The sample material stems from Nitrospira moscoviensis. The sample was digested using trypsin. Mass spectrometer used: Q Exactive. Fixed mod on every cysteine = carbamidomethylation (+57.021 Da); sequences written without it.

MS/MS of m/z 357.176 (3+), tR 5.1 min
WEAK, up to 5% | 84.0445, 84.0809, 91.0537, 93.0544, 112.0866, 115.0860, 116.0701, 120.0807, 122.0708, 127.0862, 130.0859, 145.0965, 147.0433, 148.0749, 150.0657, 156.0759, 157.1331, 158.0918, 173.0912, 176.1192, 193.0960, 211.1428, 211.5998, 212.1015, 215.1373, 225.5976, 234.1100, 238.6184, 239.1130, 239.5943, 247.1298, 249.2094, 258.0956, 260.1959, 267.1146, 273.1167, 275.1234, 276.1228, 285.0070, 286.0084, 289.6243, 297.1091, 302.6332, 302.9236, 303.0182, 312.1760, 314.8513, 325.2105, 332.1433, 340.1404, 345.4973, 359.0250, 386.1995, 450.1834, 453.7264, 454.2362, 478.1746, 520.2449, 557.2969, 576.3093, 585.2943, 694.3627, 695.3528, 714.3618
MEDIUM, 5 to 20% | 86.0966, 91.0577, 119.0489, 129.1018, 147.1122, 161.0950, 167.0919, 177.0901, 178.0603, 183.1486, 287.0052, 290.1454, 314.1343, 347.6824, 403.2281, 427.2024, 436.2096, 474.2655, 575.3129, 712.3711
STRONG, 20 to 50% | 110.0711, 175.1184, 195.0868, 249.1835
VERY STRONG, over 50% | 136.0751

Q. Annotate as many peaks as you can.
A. 175.1184 (y1), 290.1454 (y2), 403.2281 (y3), 474.2655 (y4), 575.3129 (y5), 712.3711 (y6), 453.7264 (y8²⁺), 158.0918 (y1-NH3), 273.1167 (y2-NH3), 386.1995 (y3-NH3), 557.2969 (y5-H2O), 694.3627 (y6-H2O), 347.6824 (y6-H2O²⁺), 340.1404 (b3-H2O), 289.6243 (b5-H2O²⁺), 193.0960 (a2), 145.0965 (internal TA-CO), 167.0919 (internal GH-CO), 173.0912 (internal TA), 195.0868 (internal GH), 239.1130 (internal HT), 247.1298 (internal HH-CO), 275.1234 (internal HH), 332.1433 (internal GHH), 86.0966 (L/I immonium), 110.0711 (H immonium), 112.0866 (R-NH3 immonium), 136.0751 (Y immonium)

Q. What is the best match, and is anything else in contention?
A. YGHHTAIDR
Confidence in the match: very high
Lower-ranked matches: none

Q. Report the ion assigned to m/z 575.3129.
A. Peak at m/z 575.3129, assigned y5: the last 5 residues (TAIDR), charge 1+.

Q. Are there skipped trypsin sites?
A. The peptide contains none.

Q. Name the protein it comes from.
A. ABC-type transport system, ATPase component (NITMOv2_1175, A0A0K2G9F7), residues 11 to 19.

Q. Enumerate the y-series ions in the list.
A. y1, y2, y3, y4, y5, y6 and y8.